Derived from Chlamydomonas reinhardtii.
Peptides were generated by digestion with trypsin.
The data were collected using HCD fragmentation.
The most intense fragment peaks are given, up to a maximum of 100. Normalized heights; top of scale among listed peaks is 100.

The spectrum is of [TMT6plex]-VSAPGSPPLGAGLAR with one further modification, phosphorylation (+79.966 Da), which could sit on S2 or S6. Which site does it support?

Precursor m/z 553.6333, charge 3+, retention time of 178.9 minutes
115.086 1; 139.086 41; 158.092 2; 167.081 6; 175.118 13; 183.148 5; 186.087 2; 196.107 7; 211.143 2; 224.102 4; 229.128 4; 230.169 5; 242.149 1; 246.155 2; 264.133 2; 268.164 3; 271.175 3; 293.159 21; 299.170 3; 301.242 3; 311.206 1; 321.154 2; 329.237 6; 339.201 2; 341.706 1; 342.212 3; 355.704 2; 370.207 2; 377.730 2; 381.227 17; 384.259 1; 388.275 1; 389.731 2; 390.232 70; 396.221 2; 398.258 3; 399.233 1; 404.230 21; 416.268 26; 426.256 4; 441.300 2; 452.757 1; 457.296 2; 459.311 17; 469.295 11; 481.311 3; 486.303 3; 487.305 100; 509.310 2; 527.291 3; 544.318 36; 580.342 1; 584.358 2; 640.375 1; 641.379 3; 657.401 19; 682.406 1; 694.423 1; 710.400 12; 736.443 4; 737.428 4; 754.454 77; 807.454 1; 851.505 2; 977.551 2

[TMT6plex]-VSAPGS[Phospho]PPLGAGLAR, modified at S6. Evidence: b4 at 584.358 and b5 at 641.379. Fits S6. Does not fit S2.

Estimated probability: 90%
Alternatives: [TMT6plex]-VSAPGS[Phospho]PPLAGGLAR - 5%
Explained peaks (top candidate):
y1 175.118
y2 246.155
y6 544.318
y7 657.401
y8 754.454
y8++ 377.730
y9 851.505
y9++ 426.256
b1 329.237
b2 416.268
b3 487.305
b4 584.358
b5 641.379
y1-NH3 158.092
y2-NH3 229.128
y3-NH3 342.212
y4-NH3 399.233
y6-NH3 527.291
y7-NH3 640.375
y8-NH3 737.428
y11-H3PO4 977.551
b2-H2O 398.258
b3-H2O 469.295
b6-H3PO4 710.400
b7-H3PO4 807.454
a1 301.242
a2 388.275
a3 459.311
int. PL-CO 183.148
int. GAG 186.087
int. PL 211.143
int. LGA 242.149
int. PLG 268.164
int. LGAG 299.170
int. PLGA 339.201
int. PLGAG 396.221
tag ion 230.169